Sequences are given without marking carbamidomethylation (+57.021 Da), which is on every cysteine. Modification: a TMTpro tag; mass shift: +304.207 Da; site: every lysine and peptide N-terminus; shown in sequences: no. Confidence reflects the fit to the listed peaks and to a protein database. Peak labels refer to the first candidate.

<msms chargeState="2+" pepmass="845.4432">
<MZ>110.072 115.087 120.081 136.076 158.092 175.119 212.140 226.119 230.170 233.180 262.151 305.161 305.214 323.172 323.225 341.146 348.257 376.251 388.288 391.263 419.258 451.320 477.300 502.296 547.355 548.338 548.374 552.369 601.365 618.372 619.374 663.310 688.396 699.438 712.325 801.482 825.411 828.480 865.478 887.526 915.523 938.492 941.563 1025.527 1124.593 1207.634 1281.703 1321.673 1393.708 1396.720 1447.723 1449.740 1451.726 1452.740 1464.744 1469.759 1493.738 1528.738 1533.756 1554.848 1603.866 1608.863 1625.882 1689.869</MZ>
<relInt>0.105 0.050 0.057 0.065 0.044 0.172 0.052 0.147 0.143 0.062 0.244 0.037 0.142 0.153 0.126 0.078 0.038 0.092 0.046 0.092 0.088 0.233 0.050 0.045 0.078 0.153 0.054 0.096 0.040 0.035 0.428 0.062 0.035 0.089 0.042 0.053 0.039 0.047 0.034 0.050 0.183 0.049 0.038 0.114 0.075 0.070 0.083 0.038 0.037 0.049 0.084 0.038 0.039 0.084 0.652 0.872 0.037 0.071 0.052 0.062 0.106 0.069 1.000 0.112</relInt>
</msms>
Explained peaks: 175.119 y1, 262.151 y2, 712.325 y6, 825.411 y7, 938.492 y8, 1025.527 y9, 1124.593 y10, 419.258 b1, 865.478 b5, 158.092 y1-NH3, 1207.634 y11-CH4SO, 502.296 b2-CH4SO, 601.365 b3-CH4SO, 688.396 b4-CH4SO, 801.482 b5-CH4SO, 391.263 a1, 120.081 imm F, 305.214 tag ion
Peptide call: NM(+15.99)VSILSSFESR
Probability: 90%
Precursor mass error: -0.6 ppm
Explained intensity: 19%
Backbone bonds with an ion: 8 of 11
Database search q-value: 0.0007

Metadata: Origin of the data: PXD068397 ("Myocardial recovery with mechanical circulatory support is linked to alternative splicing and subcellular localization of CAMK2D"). Sample origin: Homo sapiens. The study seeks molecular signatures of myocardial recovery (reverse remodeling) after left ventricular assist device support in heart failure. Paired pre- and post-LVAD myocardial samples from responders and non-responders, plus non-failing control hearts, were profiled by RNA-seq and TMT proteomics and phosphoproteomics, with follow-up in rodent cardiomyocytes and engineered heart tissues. The enzyme used for digestion was trypsin. These spectra were measured on Q Exactive HF-X. Fragment peaks have been charge-reduced to 1+ wherever their charge could be determined.